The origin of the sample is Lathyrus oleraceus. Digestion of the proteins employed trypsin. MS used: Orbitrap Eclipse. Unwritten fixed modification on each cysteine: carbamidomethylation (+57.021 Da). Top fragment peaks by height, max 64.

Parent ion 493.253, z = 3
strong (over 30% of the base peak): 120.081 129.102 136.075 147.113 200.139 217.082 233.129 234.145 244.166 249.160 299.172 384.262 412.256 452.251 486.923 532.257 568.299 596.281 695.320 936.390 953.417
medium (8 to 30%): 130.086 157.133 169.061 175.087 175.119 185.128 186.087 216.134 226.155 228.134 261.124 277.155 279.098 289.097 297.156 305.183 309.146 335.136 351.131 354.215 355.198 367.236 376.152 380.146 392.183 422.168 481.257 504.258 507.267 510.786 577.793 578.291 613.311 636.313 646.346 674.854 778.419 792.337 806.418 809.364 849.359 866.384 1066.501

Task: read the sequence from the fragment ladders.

The precursor m/z of 493.253 at charge 3+ translates to a neutral mass of 1476.737 Da.

y-ion ladder, read starting at the C-terminus, from H2O plus a proton (19.018):
y1 147.113: +128.095 = K
y2 244.166: +97.053 = P
y4 532.257: +288.091 = a gap that may be C(+57.02) + Q (this step gives no order)
y5 695.320: +163.063 = Y
y6 809.364: +114.044 = N
y7 866.384: +57.020 = G
y8 953.417: +87.033 = S
y9 1066.501: +113.084 = L/I
Remainder from the last y ion to MH+: 411.24 = an open gap

b ladder as read from the N-terminus, with a proton (1.007) as the base:
b2 185.128: +184.121 = a gap that may be A + L/I (this step gives no order)
b3 299.172: +114.044 = N
b4 412.256: +113.084 = L/I

These steps get as far as <184.121>NLLSGNY<288.091>PK, leaving the gaps open. Read L as L or I.

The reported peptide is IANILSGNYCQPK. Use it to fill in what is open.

184.121 = IA (calculated 184.121)
288.091 = C(cam)Q (calculated 288.089)
Its calculated mass is 1476.739 Da, and the precursor gives 1476.737.

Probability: 99%
Ions assigned: 299.172 = b3, 136.075 = imm(Y), 244.166 = y2, 129.102 = y1-H2O, 532.257 = y4, 384.262 = a4, 695.320 = y5, 412.256 = b4, 953.417 = y8, 147.113 = y1, 936.390 = y8-NH3, 130.086 = y1-NH3, 355.198 = y3-NH3, 866.384 = y7, 849.359 = y7-NH3, 185.128 = b2, 157.133 = a2, 354.215 = y3-H2O, 809.364 = y6, 226.155 = y2-H2O, 1066.501 = y9, 335.136 = GNY internal, 792.337 = y6-NH3, 422.168 = SGNY internal